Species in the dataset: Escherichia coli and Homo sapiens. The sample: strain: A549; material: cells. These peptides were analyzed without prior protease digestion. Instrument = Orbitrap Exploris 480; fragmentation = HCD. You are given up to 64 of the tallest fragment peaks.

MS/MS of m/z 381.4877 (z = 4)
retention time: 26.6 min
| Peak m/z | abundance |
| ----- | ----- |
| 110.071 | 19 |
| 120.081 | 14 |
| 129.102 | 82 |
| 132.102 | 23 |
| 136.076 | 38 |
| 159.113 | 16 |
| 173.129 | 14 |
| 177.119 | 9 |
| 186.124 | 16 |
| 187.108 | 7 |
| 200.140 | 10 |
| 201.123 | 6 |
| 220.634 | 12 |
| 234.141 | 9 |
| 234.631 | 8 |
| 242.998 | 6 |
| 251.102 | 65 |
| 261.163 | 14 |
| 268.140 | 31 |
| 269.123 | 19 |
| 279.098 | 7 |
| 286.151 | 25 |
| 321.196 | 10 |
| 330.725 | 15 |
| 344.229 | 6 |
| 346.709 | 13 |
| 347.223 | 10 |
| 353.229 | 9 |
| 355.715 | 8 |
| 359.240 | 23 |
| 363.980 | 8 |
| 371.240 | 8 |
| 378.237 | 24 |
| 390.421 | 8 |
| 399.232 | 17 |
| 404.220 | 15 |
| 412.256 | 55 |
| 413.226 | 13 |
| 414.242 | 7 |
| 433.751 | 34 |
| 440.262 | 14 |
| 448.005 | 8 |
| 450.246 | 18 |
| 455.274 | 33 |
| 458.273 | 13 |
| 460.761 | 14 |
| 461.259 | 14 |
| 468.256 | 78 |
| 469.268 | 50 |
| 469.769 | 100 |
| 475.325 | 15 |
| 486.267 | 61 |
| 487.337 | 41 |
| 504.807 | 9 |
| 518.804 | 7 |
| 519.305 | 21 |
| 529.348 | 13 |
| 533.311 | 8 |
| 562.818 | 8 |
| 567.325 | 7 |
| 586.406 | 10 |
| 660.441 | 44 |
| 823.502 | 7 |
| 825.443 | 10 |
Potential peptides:
1) NRRLTPQAVKIRA (0.90)
Precursor error: +0.1 ppm | Explained intensity: 15% | Backbone bonds with an ion: 5 of 12 | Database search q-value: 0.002 | Organism: Homo sapiens | Measured neutral mass: 1521.922 Da | Order not fixed by the main ion series: N1-T5, P6-Q7, I11-A13
Peak identities:
321.196 → b5²⁺
359.240 → y3
433.751 → b7²⁺
460.761 → b8-NH3²⁺
461.259 → b8-NH3²⁺ iso1
469.268 → b8²⁺
487.337 → y4
518.804 → b9²⁺
586.406 → y5
Further peaks fit a co-eluting peptide: ERLSVDYGKKSKL, charge 4, m/z 381.47; its peaks: y1 132.102, b2 286.151, b3 399.232, y4 475.325, b4 486.267, y6 660.441, y7 823.502